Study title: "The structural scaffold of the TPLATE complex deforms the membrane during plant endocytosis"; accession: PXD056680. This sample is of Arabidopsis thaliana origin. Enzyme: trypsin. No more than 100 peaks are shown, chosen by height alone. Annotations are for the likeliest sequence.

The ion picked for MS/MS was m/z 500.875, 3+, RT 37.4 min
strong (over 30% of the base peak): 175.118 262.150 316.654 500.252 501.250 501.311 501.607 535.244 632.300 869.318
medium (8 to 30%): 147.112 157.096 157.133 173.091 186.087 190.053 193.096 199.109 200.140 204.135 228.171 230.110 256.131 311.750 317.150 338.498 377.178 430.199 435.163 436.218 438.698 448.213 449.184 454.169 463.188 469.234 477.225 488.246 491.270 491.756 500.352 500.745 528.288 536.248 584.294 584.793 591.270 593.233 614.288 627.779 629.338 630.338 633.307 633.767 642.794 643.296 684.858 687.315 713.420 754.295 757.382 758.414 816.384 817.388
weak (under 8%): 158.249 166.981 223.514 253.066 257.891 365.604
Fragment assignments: 175.118 -> y1, 256.131 -> int(PSA), 262.150 -> y2, 316.654 -> y6++, 377.178 -> y3, 430.199 -> y4-H2O, 435.163 -> b7++, 448.213 -> y4, 454.169 -> b4, 535.244 -> y5, 536.248 -> y5 isotope, 614.288 -> y6-H2O, 632.300 -> y6, 633.307 -> y6 isotope, 754.295 -> b6, 869.318 -> b7
Match: NSHDWNDPSADSR, firm, 99%
Calculated mass: 1499.6025 Da
Share of listed intensity explained: 31%
Backbone bonds with an ion: 8 of 12
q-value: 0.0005
Order not fixed by the main ion series: N1-D4, W5-N6